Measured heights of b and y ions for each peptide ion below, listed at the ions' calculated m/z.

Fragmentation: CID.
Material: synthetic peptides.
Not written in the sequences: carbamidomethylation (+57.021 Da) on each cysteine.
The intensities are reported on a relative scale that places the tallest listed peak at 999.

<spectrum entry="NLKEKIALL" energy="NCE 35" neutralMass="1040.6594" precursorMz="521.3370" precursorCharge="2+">
<mass_to_charge>228.134 243.140 245.186 279.205 307.187 316.223 356.229 363.729 399.248 407.773 429.307 455.790 464.315 485.272 557.402 613.367 686.445 726.451 797.488 814.540 910.572 927.624</mass_to_charge>
<rel>250 25 229 12 4 37 62 38 288 423 56 999 623 161 149 103 558 194 425 726 169 9</rel>
<assignment>"b2" "b4++" "y2" "y5++" "b5++" "y3" "b3" "b6++" "b7++" "y7++" "y4" "b8++" "y8++" "b4" "y5" "b5" "y6" "b6" "b7" "y7" "b8" "y8"</assignment>
</spectrum>

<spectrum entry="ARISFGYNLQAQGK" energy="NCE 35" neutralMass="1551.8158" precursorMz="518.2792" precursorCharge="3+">
<mass_to_charge>147.113 171.118 202.119 204.134 214.634 228.146 266.148 288.169 316.679 322.690 332.193 341.230 379.711 398.211 403.230 455.233 461.243 489.754 511.775 531.289 563.288 575.804 606.804 611.322 632.352 644.373 663.346 675.352 703.862 741.397 758.416 795.415 909.458 921.479 978.500 1022.542 1125.569 1150.600 1221.637</mass_to_charge>
<rel>9 15 3 225 21 43 58 25 25 162 145 46 235 283 846 519 116 197 999 782 27 380 33 223 103 313 49 483 106 78 277 211 143 15 4 33 2 5 7</rel>
<assignment>"y1" "b3++" "y4++" "y2" "b4++" "b2" "y5++" "b5++" "b6++" "y6++" "y3" "b3" "y7++" "b7++" "y4" "b8++" "y8++" "y9++" "b9++" "y5" "y10++" "b10++" "y11++" "b11++" "b6" "y6" "y12++" "b12++" "b13++" "y13++" "y7" "b7" "b8" "y8" "y9" "b9" "y10" "b10" "b11"</assignment>
</spectrum>

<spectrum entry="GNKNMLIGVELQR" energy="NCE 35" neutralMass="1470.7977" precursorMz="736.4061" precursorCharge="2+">
<mass_to_charge>300.167 303.178 351.201 386.213 407.743 414.210 416.262 464.258 464.285 545.250 545.304 585.321 644.373 649.350 650.874 658.334 701.394 707.895 771.418 814.478 828.440 927.508 927.562 1056.551 1058.603 1169.635 1172.646 1297.693 1300.741</mass_to_charge>
<rel>24 28 1 3 1 58 93 2 2 378 378 10 97 6 309 169 999 46 396 549 47 563 563 76 253 29 385 56 6</rel>
<assignment>"b3" "y2" "y6++" "b7++" "y7++" "b4" "y3" "b9++" "y8++" "b5" "y4" "b11++" "y5" "b12++" "y11++" "b6" "y6" "y12++" "b7" "y7" "b8" "b9" "y8" "b10" "y9" "b11" "y10" "b12" "y11"</assignment>
</spectrum>

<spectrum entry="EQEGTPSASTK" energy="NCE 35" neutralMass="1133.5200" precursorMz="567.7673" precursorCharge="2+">
<mass_to_charge>247.134 248.160 258.108 335.193 346.185 387.151 406.230 439.217 444.173 493.262 503.246 545.220 590.314 642.273 691.362 748.384 800.342 877.426 887.374 988.422 1005.485</mass_to_charge>
<rel>1 15 22 60 6 7 37 48 13 45 80 102 999 14 60 113 9 96 4 14 1</rel>
<assignment>"y5++" "y2" "b2" "y3" "y7++" "b3" "y4" "y9++" "b4" "y5" "y10++" "b5" "y6" "b6" "y7" "y8" "b8" "y9" "b9" "b10" "y10"</assignment>
</spectrum>

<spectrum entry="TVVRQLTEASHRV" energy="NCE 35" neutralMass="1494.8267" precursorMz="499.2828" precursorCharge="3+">
<mass_to_charge>201.123 206.127 228.650 249.643 274.187 285.161 292.679 300.192 349.683 400.206 411.246 456.293 456.749 464.267 498.278 520.778 543.301 569.315 584.352 598.828 611.831 648.363 689.881 697.436 698.358 798.483 799.406 912.490 927.526 998.563 1040.548 1085.595 1222.654</mass_to_charge>
<rel>128 28 3 54 53 98 14 15 73 181 186 48 48 113 1 8 28 405 78 163 29 999 31 168 439 106 160 3 88 30 4 10 1</rel>
<assignment>"b2" "y3++" "b4++" "y4++" "y2" "y5++" "b5++" "b3" "y6++" "y7++" "y3" "b4" "y8++" "b8++" "y4" "y9++" "b10++" "y5" "b5" "y10++" "b11++" "y11++" "b12++" "b6" "y6" "b7" "y7" "y8" "b8" "b9" "y9" "b10" "b11"</assignment>
</spectrum>

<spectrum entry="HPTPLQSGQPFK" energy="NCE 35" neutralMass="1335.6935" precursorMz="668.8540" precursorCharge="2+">
<mass_to_charge>235.119 294.181 332.177 336.167 381.201 391.234 396.206 433.219 452.748 473.741 501.274 519.293 522.267 546.303 551.798 576.314 595.801 600.325 663.346 674.362 761.394 791.405 818.416 904.489 946.474 1001.541 1043.527 1102.589 1190.595 1199.642</mass_to_charge>
<rel>764 33 2 47 1 188 8 2 9 22 296 14 23 7 115 41 25 863 36 12 11 75 30 16 243 856 1 999 76 193</rel>
<assignment>"b2" "y2" "y6++" "b3" "b7++" "y3" "y7++" "b4" "y8++" "b9++" "y9++" "y4" "b10++" "b5" "y10++" "y5" "b11++" "y11++" "y6" "b6" "b7" "y7" "b8" "y8" "b9" "y9" "b10" "y10" "b11" "y11"</assignment>
</spectrum>

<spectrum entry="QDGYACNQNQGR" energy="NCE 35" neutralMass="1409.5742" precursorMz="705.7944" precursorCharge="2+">
<mass_to_charge>232.140 244.093 301.114 360.199 438.691 464.178 474.209 474.242 535.215 555.741 584.252 602.300 641.765 695.245 716.343 809.288 876.374 937.347 947.411 1051.390 1110.474 1167.496 1179.448 1236.470 1282.523</mass_to_charge>
<rel>157 36 44 150 48 98 507 507 156 79 159 203 42 49 534 30 999 50 813 37 43 159 39 15 12</rel>
<assignment>"y2" "b2" "b3" "y3" "y7++" "b4" "y8++" "y4" "b5" "y9++" "y10++" "y5" "y11++" "b6" "y6" "b7" "y7" "b8" "y8" "b9" "y9" "y10" "b10" "b11" "y11"</assignment>
</spectrum>

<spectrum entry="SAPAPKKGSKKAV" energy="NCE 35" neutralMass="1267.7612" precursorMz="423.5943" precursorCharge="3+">
<mass_to_charge>159.076 159.113 189.123 223.160 256.129 266.676 295.187 317.218 327.166 340.708 359.235 369.219 445.313 471.808 476.782 507.327 532.345 540.830 552.314 555.853 576.348 589.367 591.372 680.409 717.462 737.430 942.609</mass_to_charge>
<rel>74 74 4 2 2 1 16 3 5 1 17 2 3 105 3 37 1 11 2 999 11 15 5 4 3 1 2</rel>
<assignment>"b2" "y3++" "y2" "y4++" "b3" "y5++" "y6++" "y3" "b4" "b7++" "y7++" "b8++" "y4" "y9++" "b10++" "y10++" "y5" "b11++" "b6" "y11++" "b12++" "y6" "y12++" "b7" "y7" "b8" "y9"</assignment>
</spectrum>

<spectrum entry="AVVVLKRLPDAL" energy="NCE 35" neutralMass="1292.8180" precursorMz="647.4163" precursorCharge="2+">
<mass_to_charge>203.139 270.181 318.166 369.250 406.753 415.219 440.311 463.295 482.334 488.837 512.829 528.303 546.350 562.364 581.869 610.429 611.898 684.404 766.530 812.499 879.614 925.583 976.667 1024.651 1091.693 1123.720 1162.731 1222.788</mass_to_charge>
<rel>8 320 17 223 29 211 24 166 131 16 470 133 721 999 72 84 82 512 247 811 498 674 11 327 12 140 4 1</rel>
<assignment>"y2" "b3" "y3" "b4" "y7++" "y4" "b8++" "y8++" "b5" "b9++" "y9++" "y5" "b10++" "y10++" "b11++" "b6" "y11++" "y6" "b7" "y7" "b8" "y8" "b9" "y9" "b10" "y10" "b11" "y11"</assignment>
</spectrum>

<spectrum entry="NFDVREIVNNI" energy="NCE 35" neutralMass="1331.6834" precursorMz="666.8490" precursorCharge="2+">
<mass_to_charge>246.145 262.119 360.188 377.146 381.182 429.246 437.725 459.256 476.214 478.780 487.259 536.293 544.280 572.340 601.302 609.828 632.315 701.383 761.358 857.484 874.442 956.552 973.510 1071.579 1087.553 1201.596 1218.648</mass_to_charge>
<rel>124 105 336 86 2 6 17 325 59 13 52 45 139 56 724 185 118 50 75 163 773 96 999 207 280 25 5</rel>
<assignment>"y2" "b2" "y3" "b3" "b6++" "y7++" "b7++" "y4" "b4" "y8++" "b8++" "y9++" "b9++" "y5" "b10++" "y10++" "b5" "y6" "b6" "y7" "b7" "y8" "b8" "y9" "b9" "b10" "y10"</assignment>
</spectrum>

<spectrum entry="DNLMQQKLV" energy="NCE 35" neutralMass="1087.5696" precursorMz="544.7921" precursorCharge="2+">
<mass_to_charge>230.077 231.170 244.166 308.195 343.161 359.265 429.711 430.257 474.202 486.253 487.279 487.324 602.260 615.382 730.319 746.423 858.414 859.507 971.498 973.550</mass_to_charge>
<rel>59 61 5 1 74 58 236 99 70 999 88 88 37 71 75 82 320 162 219 11</rel>
<assignment>"b2" "y2" "y4++" "y5++" "b3" "y3" "b7++" "y7++" "b4" "b8++" "y8++" "y4" "b5" "y5" "b6" "y6" "b7" "y7" "b8" "y8"</assignment>
</spectrum>

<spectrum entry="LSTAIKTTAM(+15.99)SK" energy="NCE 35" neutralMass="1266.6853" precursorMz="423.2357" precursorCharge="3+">
<mass_to_charge>147.113 191.094 201.123 226.612 234.145 277.136 302.171 307.697 327.660 358.221 373.208 381.180 391.707 408.745 444.263 448.250 452.217 483.768 486.292 517.781 534.292 553.265 577.808 614.387 654.313 715.435 782.408 887.520 895.492</mass_to_charge>
<rel>2 1 191 4 1 8 5 14 30 14 26 7 25 13 1 120 32 204 20 5 999 18 360 8 35 3 1 1 2</rel>
<assignment>"y1" "y3++" "b2" "y4++" "y2" "y5++" "b3" "b6++" "y6++" "b7++" "b4" "y3" "y7++" "b8++" "b9++" "y8++" "y4" "y9++" "b5" "b10++" "y10++" "y5" "y11++" "b6" "y6" "b7" "y7" "b9" "y8"</assignment>
</spectrum>

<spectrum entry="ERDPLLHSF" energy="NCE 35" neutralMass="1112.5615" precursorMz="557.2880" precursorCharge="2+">
<mass_to_charge>166.086 252.134 253.118 286.151 306.161 357.203 362.703 390.177 401.178 414.716 431.233 474.749 492.767 498.231 503.261 611.315 616.345 713.398 724.399 828.425 861.458 948.490 984.526</mass_to_charge>
<rel>19 7 94 31 1 2 6 298 490 2 845 999 202 7 62 120 5 329 769 26 151 7 12</rel>
<assignment>"y1" "y4++" "y2" "b2" "b5++" "y6++" "b6++" "y3" "b3" "y7++" "b7++" "b8++" "y8++" "b4" "y4" "b5" "y5" "y6" "b6" "y7" "b7" "b8" "y8"</assignment>
</spectrum>

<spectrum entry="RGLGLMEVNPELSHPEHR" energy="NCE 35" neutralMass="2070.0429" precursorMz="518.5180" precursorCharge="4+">
<mass_to_charge>175.119 180.096 214.130 221.114 249.163 269.640 292.488 312.178 314.684 327.214 335.502 338.170 367.853 379.205 381.686 384.235 405.867 428.739 438.228 438.890 441.220 485.761 497.319 502.749 511.933 525.584 534.287 538.273 544.284 551.275 563.279 582.286 587.298 598.808 608.297 619.981 628.360 655.350 657.831 675.332 698.866 722.352 757.403 762.364 767.396 787.873 844.415 856.471 875.448 880.443 929.467 948.973 970.514 1004.491 1067.567</mass_to_charge>
<rel>7 2 28 3 15 10 3 12 48 9 3 8 203 164 12 33 173 331 15 161 17 352 295 49 35 37 10 17 12 999 4 13 15 19 530 10 90 30 296 9 12 191 219 7 4 27 2 57 3 3 1 1 20 1 1</rel>
<assignment>"y1" "y4+++" "b2" "y3++" "b5++" "y4++" "y7+++" "y2" "b6++" "b3" "y8+++" "y5++" "y9+++" "b7++" "y6++" "b4" "y10+++" "b8++" "y7++" "y11+++" "y3" "b9++" "b5" "y8++" "b14+++" "y13+++" "b10++" "y4" "b15+++" "y9++" "y14+++" "y15+++" "b16+++" "b11++" "y10++" "y16+++" "b6" "b12++" "y11++" "y5" "b13++" "y12++" "b7" "y6" "b14++" "y13++" "y14++" "b8" "y7" "b16++" "y16++" "b17++" "b9" "y8" "b10"</assignment>
</spectrum>